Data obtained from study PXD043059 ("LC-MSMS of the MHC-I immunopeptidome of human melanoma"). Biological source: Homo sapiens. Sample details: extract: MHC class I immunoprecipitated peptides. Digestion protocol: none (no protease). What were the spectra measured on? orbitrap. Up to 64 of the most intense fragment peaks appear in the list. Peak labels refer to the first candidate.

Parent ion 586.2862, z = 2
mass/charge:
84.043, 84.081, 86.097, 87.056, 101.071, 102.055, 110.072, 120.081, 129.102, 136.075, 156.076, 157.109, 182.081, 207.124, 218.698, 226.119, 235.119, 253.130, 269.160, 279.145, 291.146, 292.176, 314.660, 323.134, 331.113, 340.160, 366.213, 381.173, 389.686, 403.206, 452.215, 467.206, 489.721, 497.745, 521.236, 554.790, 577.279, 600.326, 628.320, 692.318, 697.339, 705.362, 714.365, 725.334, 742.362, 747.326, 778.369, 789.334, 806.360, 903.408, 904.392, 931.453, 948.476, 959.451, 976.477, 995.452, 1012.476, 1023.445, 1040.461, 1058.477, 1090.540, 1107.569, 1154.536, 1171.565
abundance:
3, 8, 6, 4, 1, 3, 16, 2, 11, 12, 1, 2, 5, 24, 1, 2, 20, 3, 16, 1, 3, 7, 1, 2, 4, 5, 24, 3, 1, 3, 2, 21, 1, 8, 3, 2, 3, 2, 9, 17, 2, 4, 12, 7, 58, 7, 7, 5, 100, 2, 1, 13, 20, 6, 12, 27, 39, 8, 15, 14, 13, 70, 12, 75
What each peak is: Imm-Q-NH3 84.043, Imm-L/I 86.097, Imm-N 87.056, Imm-Q 101.071, Imm-H 110.072, Imm-Y 136.075, y2+ 269.160, a2+ 292.176, internal PQN 340.160, y3+ 366.213, b3-CH4SO+ 403.206, b7++ 452.215, b3+ 467.206, precursor-H2O++ 577.279, b5-CH4SO+ 628.320, b5+ 692.318, y6+ 705.362, b6-CH4SO+ 742.362, a6+ 778.369, b6-NH3+ 789.334, b6+ 806.360, b7+ 903.408, b8-CH4SO+ 976.477, a8+ 1012.476, b8-NH3+ 1023.445, b8+ 1040.461, precursor+ 1171.565
Suggested sequence: RYM[Oxidation]PQNPHI
Estimated confidence: 0.99
Modified residues: oxidation on M3
Elemental formula: C51H78N16O14S
Explained intensity: 60%
Source protein: Histone-binding protein RBBP7 (RBBP7, Q16576)
Residues: 130-138
Residues the ladder does not order: R1-M3, P4-Q5